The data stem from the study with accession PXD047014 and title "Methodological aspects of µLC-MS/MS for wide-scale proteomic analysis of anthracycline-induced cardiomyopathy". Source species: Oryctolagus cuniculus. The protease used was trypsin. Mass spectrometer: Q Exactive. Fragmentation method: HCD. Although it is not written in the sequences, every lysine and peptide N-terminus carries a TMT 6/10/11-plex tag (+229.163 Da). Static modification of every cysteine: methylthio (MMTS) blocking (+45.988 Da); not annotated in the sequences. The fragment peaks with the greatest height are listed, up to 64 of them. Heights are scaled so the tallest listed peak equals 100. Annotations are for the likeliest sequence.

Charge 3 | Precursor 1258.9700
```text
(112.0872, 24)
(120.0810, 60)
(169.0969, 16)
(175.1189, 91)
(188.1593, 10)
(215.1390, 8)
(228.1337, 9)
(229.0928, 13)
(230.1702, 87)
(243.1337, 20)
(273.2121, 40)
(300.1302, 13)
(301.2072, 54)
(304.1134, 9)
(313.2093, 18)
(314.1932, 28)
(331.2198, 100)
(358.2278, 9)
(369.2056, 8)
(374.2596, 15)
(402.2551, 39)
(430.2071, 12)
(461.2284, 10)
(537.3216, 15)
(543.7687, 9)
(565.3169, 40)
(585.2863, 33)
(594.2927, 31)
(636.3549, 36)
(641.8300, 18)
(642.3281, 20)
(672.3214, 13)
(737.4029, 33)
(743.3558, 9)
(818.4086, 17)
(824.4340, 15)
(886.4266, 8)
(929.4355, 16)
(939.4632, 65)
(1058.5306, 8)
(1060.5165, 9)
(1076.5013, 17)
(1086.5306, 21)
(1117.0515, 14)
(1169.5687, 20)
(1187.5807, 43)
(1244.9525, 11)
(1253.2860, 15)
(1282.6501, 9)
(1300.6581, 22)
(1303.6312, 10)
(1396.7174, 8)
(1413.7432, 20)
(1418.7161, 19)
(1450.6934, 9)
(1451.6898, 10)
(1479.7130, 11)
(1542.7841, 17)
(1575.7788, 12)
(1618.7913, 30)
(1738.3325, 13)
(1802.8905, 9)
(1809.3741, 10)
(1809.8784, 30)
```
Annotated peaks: 175.1189 [y1+], 331.2198 [y2+], 818.4086 [y13++], 1060.5165 [y18++], 1117.0515 [y19++], 1418.7161 [y24++], 301.2072 [b1+], 402.2551 [b2+], 565.3169 [b3+], 636.3549 [b4+], 737.4029 [b5+], 824.4340 [b6+], 939.4632 [b7+], 1086.5306 [b8+], 1187.5807 [b9+], 1300.6581 [b10+], 1413.7432 [b11+], 1542.7841 [b12+], 313.2093 [y2-H2O+], 314.1932 [y2-NH3+], 672.3214 [y5-NH3+], 743.3558 [y6-NH3+], 929.4355 [y7-NH3+], 1076.5013 [y8-NH3+], 1303.6312 [y10-NH3+], 1450.6934 [y11-NH3+], 1618.7913 [y13-NH3+], 1802.8905 [y15-H2O+], 1169.5687 [b9-H2O+], 1282.6501 [b10-H2O+], 273.2121 [a1+], 374.2596 [a2+], 537.3216 [a3+], 1058.5306 [a8+], 1253.2860 [precursor-NH3+++], 169.0969 [int PA], 215.1390 [int TL], 228.1337 [int LN], 229.0928 [int NN], 243.1337 [int LE], 300.1302 [int NNA], 304.1134 [int TSD], 430.2071 [int NPAF], 112.0872 [imm(R-NH3)], 120.0810 [imm(F)], 230.1702 [whole tag], 1451.6898 [y11-NH3+ iso1]
Possible sequences: {"ATYATSDFTLLELNNAANPAFNLFWAGWDRR": "99%"}
Calculated monoisotopic mass: 3773.8793 Da | Precursor mass error: +2.3 ppm | Explained intensity: 83% | Bonds covered: 16 of 30 | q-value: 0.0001 | Neutral mass: 3773.888 Da | Stretches of unproven order: N14-N18, P19-D29